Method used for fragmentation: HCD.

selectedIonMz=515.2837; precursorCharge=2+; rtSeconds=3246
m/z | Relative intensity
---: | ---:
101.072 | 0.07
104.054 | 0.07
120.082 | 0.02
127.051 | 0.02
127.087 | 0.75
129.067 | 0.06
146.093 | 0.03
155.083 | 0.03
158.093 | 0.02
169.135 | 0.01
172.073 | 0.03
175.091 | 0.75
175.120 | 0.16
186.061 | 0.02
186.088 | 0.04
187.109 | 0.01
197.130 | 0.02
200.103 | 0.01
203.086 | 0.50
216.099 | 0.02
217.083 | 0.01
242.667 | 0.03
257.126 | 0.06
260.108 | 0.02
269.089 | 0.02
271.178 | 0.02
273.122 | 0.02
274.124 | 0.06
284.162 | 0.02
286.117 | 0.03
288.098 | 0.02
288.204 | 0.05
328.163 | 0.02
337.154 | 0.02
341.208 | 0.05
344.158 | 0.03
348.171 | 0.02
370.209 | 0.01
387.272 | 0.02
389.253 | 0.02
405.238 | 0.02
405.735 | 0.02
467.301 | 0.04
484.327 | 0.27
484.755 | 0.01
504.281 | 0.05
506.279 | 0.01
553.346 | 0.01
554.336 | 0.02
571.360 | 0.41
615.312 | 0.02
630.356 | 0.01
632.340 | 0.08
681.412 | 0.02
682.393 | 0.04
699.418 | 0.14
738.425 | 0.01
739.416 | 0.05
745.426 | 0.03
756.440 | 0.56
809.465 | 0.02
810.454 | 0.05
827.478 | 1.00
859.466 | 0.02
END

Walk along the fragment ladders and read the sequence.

The precursor, m/z 515.2837 with charge state 2+, has neutral mass 1028.553 Da.

y ladder as read from the C-terminus, with water plus a proton (19.018) as the base:
y1 175.120: +156.102 = R
y2 288.204: +113.084 = L/I
y3 387.272: +99.068 = V
y4 484.327: +97.055 = P
y5 571.360: +87.033 = S
y6 699.418: +128.058 = Q
y7 756.440: +57.022 = G
y8 827.478: +71.038 = A
Last y ion to whole peptide (MH+): 202.08 = a gap that fits A + M, or T + T (order open)

Reading the b ions from the N-terminus, with a proton (1.007) as the start:
b2 203.086: +202.079 = a gap that fits A + M, or D + S, or T + T (order open)
b3 274.124: +71.038 = A

Together the steps give <gap 202.079>AGQSPVLR, with each open stretch written as its mass. L is written for L/I.

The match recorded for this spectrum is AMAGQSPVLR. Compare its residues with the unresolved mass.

AM weighs 202.078, for the gap of 202.079.
Calculated mass 1028.544 Da; observed 1028.553 Da.

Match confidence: 0.99
Labelled peaks:
175.120  y1+
288.204  y2+
387.272  y3+
484.327  y4+
571.360  y5+
699.418  y6+
756.440  y7+
827.478  y8+
203.086  b2+
274.124  b3+
158.093  y1-NH3+
271.178  y2-NH3+
467.301  y4-NH3+
553.346  y5-H2O+
554.336  y5-NH3+
681.412  y6-H2O+
682.393  y6-NH3+
341.208  y6-H2O++
738.425  y7-H2O+
739.416  y7-NH3+
370.209  y7-NH3++
809.465  y8-H2O+
810.454  y8-NH3+
405.238  y8-H2O++
175.091  a2+
506.279  precursor-H2O++
129.067  int(AG)
169.135  int(PV-CO)
186.088  int(GQ)
197.130  int(PV)
216.099  int(QS)
257.126  int(AGQ)
260.108  int(MAG)
273.122  int(GQS)
284.162  int(SPV)
344.158  int(AGQS)
101.072  imm. Q
104.054  imm. M